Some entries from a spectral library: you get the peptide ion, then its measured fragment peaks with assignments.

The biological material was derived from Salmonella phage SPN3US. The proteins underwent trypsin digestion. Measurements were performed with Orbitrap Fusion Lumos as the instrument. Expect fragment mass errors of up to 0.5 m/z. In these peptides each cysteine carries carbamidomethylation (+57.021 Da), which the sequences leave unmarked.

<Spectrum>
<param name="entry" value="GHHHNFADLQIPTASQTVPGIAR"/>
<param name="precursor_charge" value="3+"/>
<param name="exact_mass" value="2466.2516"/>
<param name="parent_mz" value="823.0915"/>
<m_z>129.1 147.2 169.2 171.2 175.1 181.2 185.2 197.2 199.1 252.1 258.2 261.2 268.2 270.2 272.2 332.3 357.2 403.3 404.4 431.3 441.2 458.7 469.3 501.3 506.4 513.3 514.6 515.4 523.9 557.3 565.3 570.5 579.4 590.4 599.4 607.6 612.4 625.4 635.9 667.4 673.6 674.4 687.1 689.3 713.4 730.5 773.5 804.9 814.0 841.5 916.4 928.6 938.5 939.5 999.6 1029.5 1040.6 1100.6 1157.5 1197.7 1198.6 1213.6 1214.6 1270.7</m_z>
<intensity>12 10 28 10 20 10 15 16 15 12 10 10 23 10 9 24 11 25 13 12 12 50 12 13 11 62 10 41 36 10 18 18 100 11 33 17 17 10 23 10 14 29 10 17 25 16 20 10 20 21 17 35 11 16 14 18 10 13 22 90 17 17 39 19</intensity>
<assignment>"" "" "" "" "y_1" "" "" "" "" "" "" "" "" "" "" "b_3" "" "" "" "" "a_4" "b_8 2+" "b_4" "" "" "y_5" "" "b_9 2+" "" "" "b_5-H2O" "" "b_10 2+" "y_12-H2O 2+" "y_12 2+" "" "y_6" "" "b_11 2+" "" "" "" "" "" "y_7" "" "" "b_15-H2O 2+" "b_15 2+" "y_8" "b_8" "y_9" "" "" "y_10" "b_9" "" "y_11" "b_10" "y_12" "y_12 isotope" "" "" "b_11"</assignment>
</Spectrum>
Estimated probability: 99%

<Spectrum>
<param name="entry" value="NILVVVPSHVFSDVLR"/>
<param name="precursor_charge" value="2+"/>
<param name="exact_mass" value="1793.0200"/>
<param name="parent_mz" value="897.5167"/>
<m_z>129.2 175.1 185.2 187.2 199.2 200.1 201.2 213.2 214.2 227.3 228.2 229.1 244.2 284.2 298.2 312.2 313.2 327.3 341.3 342.2 355.2 373.2 384.3 387.3 395.3 411.2 412.4 423.3 426.3 440.3 441.3 458.2 468.3 487.1 494.4 511.4 522.3 523.4 525.3 539.4 540.4 579.1 628.9 736.4 737.4 784.4 836.5 910.5 911.5 1059.5 1066.6 1067.5 1139.5 1156.5 1157.6 1158.6 1195.6 1196.5 1255.6 1256.6 1309.6 1354.8 1355.7 1454.7</m_z>
<intensity>10 8 6 10 9 52 9 11 5 6 70 13 11 5 5 17 16 8 87 24 8 5 5 19 6 6 8 8 11 75 23 7 6 10 5 8 9 6 6 30 15 25 9 7 5 10 5 8 7 5 10 13 5 59 100 10 5 8 13 23 7 8 23 8</intensity>
<assignment>"" "y_1" "" "" "" "a_2" "" "" "" "" "b_2" "" "" "" "" "" "" "" "b_3" "" "" "" "" "y_3" "" "" "a_4" "b_4-NH3" "" "b_4" "b_4 isotope" "" "" "y_8 2+" "" "a_5" "b_5-NH3" "" "" "b_5" "" "y_10 2+" "" "y_6" "" "y_14 2+" "" "" "" "y_9" "" "" "y_10-NH3" "y_10" "" "" "" "" "y_11" "" "" "y_12" "" ""</assignment>
</Spectrum>
Estimated probability: 99%

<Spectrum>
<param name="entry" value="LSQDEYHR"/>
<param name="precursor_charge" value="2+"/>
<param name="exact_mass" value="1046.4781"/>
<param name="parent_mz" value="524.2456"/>
<m_z>101.1 129.3 130.2 136.2 147.2 173.1 175.2 183.1 187.1 201.3 213.2 215.2 216.1 218.3 226.2 244.1 251.2 297.1 310.2 311.2 312.2 350.1 360.2 368.2 394.2 395.2 396.2 408.3 409.3 410.3 411.2 415.5 424.2 425.1 441.3 444.2 453.2 458.5 460.2 464.2 467.7 468.3 475.2 480.3 488.3 489.4 495.3 496.3 506.3 507.3 515.4 592.2 604.3 718.3 719.3 731.4 829.4 830.3 833.4 847.4 848.3 901.4 917.3 934.4</m_z>
<intensity>9 18 10 9 21 28 42 8 67 19 8 15 15 11 7 10 12 10 25 8 19 7 7 17 9 14 10 8 10 12 14 69 16 10 21 13 9 12 11 19 53 10 28 16 13 15 11 12 100 43 37 8 28 12 64 11 7 20 37 34 7 7 8 48</intensity>
<assignment>"" "" "" "imm(Y)" "" "a_2" "y_1" "b_2-H2O" "" "b_2" "" "" "" "" "" "" "" "" "" "" "y_2 or b_3-NH3" "" "y_5 2+" "" "" "" "" "" "" "" "" "" "y_6 2+" "" "" "b_4" "" "" "" "" "y_7 2+" "" "y_3" "" "" "" "" "" "" "" "parent-H2O 2+" "" "y_4" "b_6-H2O" "y_5" "" "y_6-H2O" "y_6-NH3" "" "y_6" "y_6 isotope" "" "y_7-NH3" "y_7"</assignment>
</Spectrum>
Estimated probability: 99%

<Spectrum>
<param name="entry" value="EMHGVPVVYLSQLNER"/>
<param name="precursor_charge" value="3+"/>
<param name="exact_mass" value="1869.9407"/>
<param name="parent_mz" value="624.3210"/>
<m_z>110.2 120.2 128.2 129.1 136.2 169.2 171.1 175.3 185.2 187.2 195.2 197.2 199.2 215.2 228.2 239.2 249.3 267.2 276.2 296.2 326.3 352.3 380.3 395.3 418.3 425.4 440.5 455.2 478.3 494.4 507.4 508.4 511.4 526.3 531.3 532.4 536.3 554.3 555.3 592.6 607.4 615.6 650.3 651.4 659.4 660.4 716.4 729.4 746.4 747.4 750.4 763.4 801.6 849.5 850.5 859.5 860.5 879.5 891.4 896.4 1009.5 1012.6 1022.5 1023.6</m_z>
<intensity>19 27 15 23 96 16 20 30 23 21 18 18 21 20 19 52 17 19 37 18 19 16 20 27 26 18 16 23 61 24 20 26 21 16 35 16 19 57 19 17 19 22 43 17 29 16 20 17 100 46 39 28 16 42 32 28 20 18 17 18 18 18 22 19</intensity>
<assignment>"imm(H)" "" "" "" "imm(Y)" "" "" "y_1" "" "" "" "" "" "" "b_4 2+" "" "" "" "" "" "b_6 2+" "" "" "" "y_3" "b_8 2+" "" "b_4" "" "" "" "" "" "a_5" "y_4" "y_4 isotope" "" "b_5" "b_5 isotope" "" "" "" "" "" "y_5" "y_5 isotope" "" "y_6-NH3" "y_6" "y_6 isotope" "b_7" "" "" "b_8" "" "y_7" "" "" "" "" "" "b_9" "y_8" ""</assignment>
</Spectrum>
Estimated probability: 99%